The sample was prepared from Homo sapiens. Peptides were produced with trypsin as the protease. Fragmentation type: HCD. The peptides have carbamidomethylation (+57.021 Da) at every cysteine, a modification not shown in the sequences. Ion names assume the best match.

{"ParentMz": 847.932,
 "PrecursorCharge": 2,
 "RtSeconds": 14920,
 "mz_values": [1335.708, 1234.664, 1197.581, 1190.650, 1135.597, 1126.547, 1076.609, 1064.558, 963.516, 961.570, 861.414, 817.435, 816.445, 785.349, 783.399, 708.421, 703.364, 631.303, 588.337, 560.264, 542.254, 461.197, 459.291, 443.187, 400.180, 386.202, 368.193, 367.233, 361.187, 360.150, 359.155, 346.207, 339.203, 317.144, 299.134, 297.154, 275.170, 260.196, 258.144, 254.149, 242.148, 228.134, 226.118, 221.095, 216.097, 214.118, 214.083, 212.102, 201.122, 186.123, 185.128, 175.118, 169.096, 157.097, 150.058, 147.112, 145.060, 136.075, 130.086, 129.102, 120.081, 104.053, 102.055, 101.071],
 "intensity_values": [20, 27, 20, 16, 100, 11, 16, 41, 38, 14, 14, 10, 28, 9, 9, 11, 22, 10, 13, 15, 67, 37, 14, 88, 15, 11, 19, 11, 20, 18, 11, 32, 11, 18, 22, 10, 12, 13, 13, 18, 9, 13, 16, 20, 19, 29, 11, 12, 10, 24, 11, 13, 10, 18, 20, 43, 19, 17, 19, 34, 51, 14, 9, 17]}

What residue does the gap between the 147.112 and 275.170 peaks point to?
That is a gap of 128.058, so it matches glutamine (Q) (residue mass 128.059).

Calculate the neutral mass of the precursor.
Taking the proton mass 1.00728 off the m/z and then multiplying by 2 gives 1693.849 Da.

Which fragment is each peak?
101.071 is Q immonium, 102.055 is E immonium, 120.081 is F immonium, 129.102 is y1-H2O, 130.086 is y1-NH3, 145.060 is b1, 147.112 is y1, 185.128 is LA internal, 201.122 is TV internal, 214.083 is b2-H2O, 216.097 is SQ internal, 258.144 is y2-NH3, 275.170 is y2, 299.134 is SQT-H2O internal, 317.144 is SQT internal, 346.207 is y3, 360.150 is b3, 443.187 is b4-H2O, 459.291 is y4, 461.197 is b4, 542.254 is b5-H2O, 560.264 is b5, 588.337 is y5, 631.303 is b6, 703.364 is y6, 816.445 is y7, 861.414 is b8-H2O, 963.516 is y8, 1064.558 is y9, 1135.597 is y10, 1234.664 is y11, 1335.708 is y12

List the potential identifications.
{"[Carbamyl]-TSQTVATFLDELAQK": "high"}

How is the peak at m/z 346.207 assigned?
The peak at m/z 346.207 comes from y3, that is, the last 3 residues (AQK), charge 1+.

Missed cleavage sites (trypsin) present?
Zero.